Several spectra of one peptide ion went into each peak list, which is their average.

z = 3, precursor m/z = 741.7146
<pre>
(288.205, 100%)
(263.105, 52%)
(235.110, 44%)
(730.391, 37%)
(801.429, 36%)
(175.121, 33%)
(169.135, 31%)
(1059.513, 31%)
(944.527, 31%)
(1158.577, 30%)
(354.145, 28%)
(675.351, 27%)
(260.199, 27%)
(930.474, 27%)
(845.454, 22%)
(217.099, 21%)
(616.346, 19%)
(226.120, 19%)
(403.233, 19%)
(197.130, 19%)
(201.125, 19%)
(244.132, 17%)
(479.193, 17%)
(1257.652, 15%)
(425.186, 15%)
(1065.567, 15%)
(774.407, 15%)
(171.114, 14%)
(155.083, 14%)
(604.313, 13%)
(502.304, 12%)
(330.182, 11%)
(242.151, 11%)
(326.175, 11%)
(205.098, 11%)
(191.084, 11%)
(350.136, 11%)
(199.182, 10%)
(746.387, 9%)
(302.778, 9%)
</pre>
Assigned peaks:
  175.121 y1+
  288.205 y2+
  403.233 y3+
  502.304 y4+
  616.346 y5+
  730.391 y6+
  801.429 y7+
  930.474 y8+
  1059.513 y9+
  1158.577 y10+
  1257.652 y11+
  263.105 b2+
  1065.567 b9+
  479.193 b4-H2O+
  235.110 a2+
  201.125 internal-SI
  244.132 internal-DK
  350.136 internal-DFS
Match: FDFSILDKVVEEANNVDIR (99%)
Protein match: tRNA sulfurtransferase (thiI, P77718)
Location: 367-385

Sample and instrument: This sample is of Escherichia coli origin. Fragmentation was carried out by HCD.